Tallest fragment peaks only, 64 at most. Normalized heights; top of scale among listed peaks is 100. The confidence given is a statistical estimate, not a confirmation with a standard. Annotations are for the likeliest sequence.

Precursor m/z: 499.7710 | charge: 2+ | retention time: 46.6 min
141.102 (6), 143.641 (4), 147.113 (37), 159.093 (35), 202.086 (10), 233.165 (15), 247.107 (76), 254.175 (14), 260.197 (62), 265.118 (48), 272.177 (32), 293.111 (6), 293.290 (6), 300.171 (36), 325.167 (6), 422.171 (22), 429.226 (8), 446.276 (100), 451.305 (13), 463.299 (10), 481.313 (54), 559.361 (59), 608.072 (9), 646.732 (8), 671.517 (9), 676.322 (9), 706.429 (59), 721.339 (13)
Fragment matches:
y1 +K 147.113
y2 +L 260.197
y3 +W 446.276
y4 +L 559.361
y5 +F 706.429
b2 +EY 293.111
b3-H2O 422.171
b5-H2O 721.339
a2 265.118
internal-LW-CO 272.177
internal-LW 300.171
immonium W 159.093
Match: EYFLWLK
Confidence: near certain, 99%
Other possibilities: n/a
PTMs: none
Formula: C52H71N9O11
Calculated mass: 997.5273 Da
Matched intensity: 66%
Bonds covered: 5 of 6
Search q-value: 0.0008
Neutral mass: 997.527 Da

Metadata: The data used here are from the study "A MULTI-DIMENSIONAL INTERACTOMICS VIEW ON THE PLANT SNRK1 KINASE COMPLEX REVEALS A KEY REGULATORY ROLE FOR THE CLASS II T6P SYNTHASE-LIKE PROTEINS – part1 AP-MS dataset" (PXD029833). The origin of the sample is Arabidopsis thaliana. Peptides were generated by digestion with trypsin.